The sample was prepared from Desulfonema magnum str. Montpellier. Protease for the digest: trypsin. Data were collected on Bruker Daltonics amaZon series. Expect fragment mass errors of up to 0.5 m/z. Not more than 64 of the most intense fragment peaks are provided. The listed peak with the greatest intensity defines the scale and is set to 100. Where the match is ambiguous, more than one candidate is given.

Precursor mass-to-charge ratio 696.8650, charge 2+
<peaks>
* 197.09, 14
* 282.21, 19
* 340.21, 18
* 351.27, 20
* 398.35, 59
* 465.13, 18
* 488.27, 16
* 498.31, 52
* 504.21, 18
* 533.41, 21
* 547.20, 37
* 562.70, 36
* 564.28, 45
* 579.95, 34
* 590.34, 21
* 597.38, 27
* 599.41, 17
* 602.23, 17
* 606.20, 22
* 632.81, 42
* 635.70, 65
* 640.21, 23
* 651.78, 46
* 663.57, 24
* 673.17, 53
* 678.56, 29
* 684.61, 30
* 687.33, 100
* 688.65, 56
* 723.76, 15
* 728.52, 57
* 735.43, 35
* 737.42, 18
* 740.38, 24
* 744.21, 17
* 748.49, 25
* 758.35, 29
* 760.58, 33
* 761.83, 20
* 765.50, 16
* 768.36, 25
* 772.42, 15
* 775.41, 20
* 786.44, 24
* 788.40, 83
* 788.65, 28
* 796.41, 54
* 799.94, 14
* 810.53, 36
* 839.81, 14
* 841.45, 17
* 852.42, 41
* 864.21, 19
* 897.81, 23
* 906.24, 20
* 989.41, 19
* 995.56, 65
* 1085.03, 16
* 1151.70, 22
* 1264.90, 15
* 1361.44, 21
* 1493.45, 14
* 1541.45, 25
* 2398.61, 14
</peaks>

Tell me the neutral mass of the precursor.
1391.715 Da, the result of (m/z minus 1.00728) times 2.

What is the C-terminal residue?
Lysine (K).

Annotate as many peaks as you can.
351.27 [y3]; 498.31 [y4]; 597.38 [y5]; 841.45 [y7]; 995.56 [y9]; 1151.70 [y11]; 632.81 [y12^2]; 398.35 [b4]; 796.41 [b8]; 282.21 [b3-NH3]

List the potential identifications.
- KLGVPGEDVFFGK [very high]

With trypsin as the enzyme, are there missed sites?
1, namely after K1.

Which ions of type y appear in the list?
y3, y4, y5, y7, y9, y11 and y12.

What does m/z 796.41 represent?
Ion: b8. m/z: 796.41. Corresponds to the first 8 residues (KLGVPGED), charge 1+.